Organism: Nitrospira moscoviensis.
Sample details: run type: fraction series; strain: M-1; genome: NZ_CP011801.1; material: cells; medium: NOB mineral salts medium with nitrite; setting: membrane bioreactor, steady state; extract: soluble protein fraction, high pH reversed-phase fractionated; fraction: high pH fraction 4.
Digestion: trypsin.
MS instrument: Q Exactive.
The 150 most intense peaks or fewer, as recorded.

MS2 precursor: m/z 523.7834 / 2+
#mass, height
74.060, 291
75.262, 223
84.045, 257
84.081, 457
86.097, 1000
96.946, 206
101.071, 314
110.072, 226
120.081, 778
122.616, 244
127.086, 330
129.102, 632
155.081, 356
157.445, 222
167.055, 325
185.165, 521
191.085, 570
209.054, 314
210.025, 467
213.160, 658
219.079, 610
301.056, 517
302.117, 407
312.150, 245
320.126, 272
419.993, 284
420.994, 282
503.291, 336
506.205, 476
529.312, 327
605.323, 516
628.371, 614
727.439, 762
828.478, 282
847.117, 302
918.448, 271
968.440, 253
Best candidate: M[Oxidation]ATVVSPVAR
Match probability: 0.90
Modified residues: oxidation on M1 | Chemical formula: C44H79N13O14S | Monoisotopic mass: 1045.5590 Da | Precursor error: -6.5 ppm | Explained intensity: 30% | Bonds covered: 4 of 9 | Protein: Phosphodiesterase/alkaline phosphatase D (NITMOv2_0926, A0A0K2G8U6) | Order not fixed by the main ion series: M1-A2, S6-R10
Peak labels:
  727.439 y7
  628.371 y6
  219.079 b2
  191.085 a2
  302.117 b3-H2O
  155.081 b2-CH4SO
  529.312 y5
  74.060 immonium T
  828.478 y8
  320.126 b3